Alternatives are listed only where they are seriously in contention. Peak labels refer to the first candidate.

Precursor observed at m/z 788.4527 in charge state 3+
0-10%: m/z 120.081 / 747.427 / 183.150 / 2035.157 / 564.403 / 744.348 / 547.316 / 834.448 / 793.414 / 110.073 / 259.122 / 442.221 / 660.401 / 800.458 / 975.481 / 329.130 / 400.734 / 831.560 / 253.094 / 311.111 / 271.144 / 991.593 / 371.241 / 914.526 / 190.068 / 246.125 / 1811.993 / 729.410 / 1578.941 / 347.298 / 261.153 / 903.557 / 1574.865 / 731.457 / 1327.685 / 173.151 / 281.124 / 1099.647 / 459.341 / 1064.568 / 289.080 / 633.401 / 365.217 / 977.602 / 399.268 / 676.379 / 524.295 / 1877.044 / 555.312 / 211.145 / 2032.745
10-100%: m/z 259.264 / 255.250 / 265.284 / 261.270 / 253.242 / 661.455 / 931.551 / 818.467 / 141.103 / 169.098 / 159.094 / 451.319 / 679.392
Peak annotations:
| m/z | ion |
|---|---|
| 451.319 | y1 +K(tmtpro) |
| 564.403 | y2 +L |
| 661.455 | y3 +P |
| 831.560 | y5 +GL |
| 991.593 | y6 +C(cam) |
| 547.316 | b2 +(tmtpro)-NQ |
| 660.401 | b3 +L |
| 747.427 | b4 +S |
| 818.467 | b5 +A |
| 931.551 | b6 +L |
| 1099.647 | b8 +PA |
| 800.458 | b5-18 |
| 914.526 | b6-17 |
| 903.557 | a6 |
| 329.130 | int PAC(cam) |
Proposed sequence: (tmtpro)-NQLSALPAC(cam)LC(cam)GLPLK(tmtpro)
Chance of being right: 99%
Other possibilities: none
Modified residues: a TMTpro tag on the N-terminus, carbamidomethylation on C9, carbamidomethylation on C11 and a TMTpro tag on K16
Monoisotopic mass: 2362.3362 Da
Intensity explained: 25%
Measured neutral mass: 2362.336 Da

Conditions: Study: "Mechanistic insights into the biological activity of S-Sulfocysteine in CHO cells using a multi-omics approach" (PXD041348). Sample species: Cricetulus griseus. Proteolysis: trypsin. Recorded on timsTOF Pro.